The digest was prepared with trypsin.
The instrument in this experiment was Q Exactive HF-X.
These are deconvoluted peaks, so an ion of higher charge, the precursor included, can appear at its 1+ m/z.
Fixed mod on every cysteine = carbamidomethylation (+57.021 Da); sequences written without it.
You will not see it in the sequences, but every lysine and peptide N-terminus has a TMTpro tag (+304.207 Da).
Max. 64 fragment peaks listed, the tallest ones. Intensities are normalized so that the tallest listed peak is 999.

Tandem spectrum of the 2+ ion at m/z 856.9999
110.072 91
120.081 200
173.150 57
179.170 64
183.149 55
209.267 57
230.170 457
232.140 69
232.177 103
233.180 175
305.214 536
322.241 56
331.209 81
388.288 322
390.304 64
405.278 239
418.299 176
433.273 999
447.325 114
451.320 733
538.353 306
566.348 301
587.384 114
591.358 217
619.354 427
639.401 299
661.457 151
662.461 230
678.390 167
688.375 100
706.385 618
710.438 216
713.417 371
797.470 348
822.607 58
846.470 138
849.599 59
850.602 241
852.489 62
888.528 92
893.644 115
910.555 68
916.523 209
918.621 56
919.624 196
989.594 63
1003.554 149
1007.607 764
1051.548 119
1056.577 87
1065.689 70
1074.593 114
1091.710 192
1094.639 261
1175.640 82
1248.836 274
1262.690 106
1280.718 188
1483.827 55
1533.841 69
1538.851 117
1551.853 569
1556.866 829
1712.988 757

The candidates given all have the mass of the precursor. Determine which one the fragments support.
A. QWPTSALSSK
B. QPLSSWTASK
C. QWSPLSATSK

C fits best.

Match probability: 90%
Fragment ions: tag ion at 305.214, a1 at 405.278, b1 at 433.273, y1 at 451.320, y2 at 538.353, a2 at 591.358, b2 at 619.354, y3 at 639.401, a3 at 678.390, b3-H2O at 688.375, b3 at 706.385, y4 at 710.438, y5 at 797.470, a5 at 888.528, y6 at 910.555, b5 at 916.523, y7-H2O at 989.594, b6 at 1003.554, y7 at 1007.607, b7-H2O at 1056.577, b7 at 1074.593, y8 at 1094.639, b8 at 1175.640, y9 at 1280.718, prec at 1712.988